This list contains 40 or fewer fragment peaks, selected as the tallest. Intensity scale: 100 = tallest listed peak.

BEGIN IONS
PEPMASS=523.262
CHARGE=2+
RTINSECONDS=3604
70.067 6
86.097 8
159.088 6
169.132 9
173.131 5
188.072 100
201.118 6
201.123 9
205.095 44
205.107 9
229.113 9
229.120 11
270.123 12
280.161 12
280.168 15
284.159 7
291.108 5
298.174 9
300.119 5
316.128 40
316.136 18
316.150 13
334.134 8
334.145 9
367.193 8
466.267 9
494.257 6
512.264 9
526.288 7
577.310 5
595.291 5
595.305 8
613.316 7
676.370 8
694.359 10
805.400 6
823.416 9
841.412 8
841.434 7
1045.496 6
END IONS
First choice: LDSPVTVEW [very strong]
Modified residues: none; Elemental formula: C48H72N10O16; Share of listed intensity explained: 48%; Cleavages seen: 6 of 8; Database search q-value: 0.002; Taxon: Homo sapiens; Observed mass: 1044.509 Da
Assignments: 205.10 [y1]; 334.15 [y2]; 229.12 [b2]; 316.15 [b3]; 512.26 [b5]; 613.32 [b6]; 841.43 [b8]; 316.13 [y2-H2O]; 494.26 [b5-H2O]; 595.31 [b6-H2O]; 694.36 [b7-H2O]; 823.42 [b8-H2O]; 201.12 [a2]; 280.17 [PVT-H2O internal]; 284.16 [SPV internal]; 298.17 [PVT internal]; 300.12 [DSP internal]; 526.29 [PVTVE internal]; 70.07 [imm(P)]; 86.10 [imm(L/I)]

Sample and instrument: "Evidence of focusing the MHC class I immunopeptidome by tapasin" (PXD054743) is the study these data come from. Material from Homo sapiens was analysed. Sample conditions: strain: LCL 721.220; material: B-lymphoblast cell line; genotype: HLA-B*44:05 W147A mutant with tapasin; extract: MHC class I immunoaffinity purified peptides, acid eluted; fraction: 3. Protease treatment was omitted before the peptides were measured. The measurements were made on TripleTOF 5600.